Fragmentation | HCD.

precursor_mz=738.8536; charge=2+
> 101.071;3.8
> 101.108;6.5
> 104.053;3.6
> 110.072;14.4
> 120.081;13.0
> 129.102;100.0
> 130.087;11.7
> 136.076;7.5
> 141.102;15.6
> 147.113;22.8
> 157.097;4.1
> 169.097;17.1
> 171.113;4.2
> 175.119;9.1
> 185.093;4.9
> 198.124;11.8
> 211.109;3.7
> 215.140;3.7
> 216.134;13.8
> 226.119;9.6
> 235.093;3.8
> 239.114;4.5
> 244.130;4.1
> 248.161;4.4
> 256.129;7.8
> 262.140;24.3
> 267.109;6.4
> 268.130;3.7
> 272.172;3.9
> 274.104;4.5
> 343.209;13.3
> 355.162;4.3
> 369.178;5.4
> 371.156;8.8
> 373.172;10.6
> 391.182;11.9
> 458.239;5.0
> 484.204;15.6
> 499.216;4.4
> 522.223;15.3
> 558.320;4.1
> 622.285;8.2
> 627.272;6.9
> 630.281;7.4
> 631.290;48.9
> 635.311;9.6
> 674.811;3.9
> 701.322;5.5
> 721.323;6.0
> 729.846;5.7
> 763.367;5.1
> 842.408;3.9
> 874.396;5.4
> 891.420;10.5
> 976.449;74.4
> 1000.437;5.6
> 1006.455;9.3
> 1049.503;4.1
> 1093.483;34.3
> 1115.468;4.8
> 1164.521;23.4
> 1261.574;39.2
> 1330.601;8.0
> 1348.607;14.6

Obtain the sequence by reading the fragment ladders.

Since the precursor at m/z 738.8536 has charge 2+, its neutral mass is 1475.693 Da.

For the y series, read from the C-terminus and start from water plus a proton (19.018):
y1 147.113: +128.095 = K
y2 262.140: +115.027 = D
y3 391.182: +129.042 = E
y4 522.223: +131.041 = M
y5 635.311: +113.088 = L/I
y6 763.367: +128.056 = Q
y7 891.420: +128.053 = Q
y8 1006.455: +115.035 = D
y9 1093.483: +87.028 = S
y10 1164.521: +71.038 = A
y11 1261.574: +97.053 = P
y12 1348.607: +87.033 = S
From the last y ion up to MH+: 128.09 = K

The b-ion series, read from the N-terminus, with a start of 1.007 (one proton):
b2 216.134: +215.127 = maybe K + S; order not shown
b? 842.408: +626.274 = a gap (residues unknown)
b? 1330.601: +488.193 = a gap (residues unknown)
From the final b ion to the whole peptide (MH+ minus water): 128.09 = K

Answer: the peptide is KSPASDQQLMEDK, with calculated mass 1475.693 Da. Caveat: nothing in these steps tells L from I.

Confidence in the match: high, 99%
Labelled peaks: imm(Q) at 101.07, a1+ at 101.11, imm(M) at 104.05, y1-H2O+ at 129.10, y1-NH3+ at 130.09, int. PA-CO at 141.10, y1+ at 147.11, int. SP-CO at 157.10, int. PA at 169.10, int. SP at 185.09, b2-H2O+ at 198.12, b2+ at 216.13, y2-H2O+ at 244.13, int. SPA at 256.13, y2+ at 262.14, int. ASD at 274.10, int. PASD at 371.16, y3-H2O+ at 373.17, y3+ at 391.18, int. PASDQ at 499.22, y4+ at 522.22, y11-H2O++ at 622.29, int. PASDQQ at 627.27, y11++ at 631.29, y5+ at 635.31, y12++ at 674.81, p-H2O++ at 729.85, y6+ at 763.37, b8+ at 842.41, y7-NH3+ at 874.40, y7+ at 891.42, y8+ at 1006.46, y9+ at 1093.48, y10+ at 1164.52, y11+ at 1261.57, b12+ at 1330.60, y12+ at 1348.61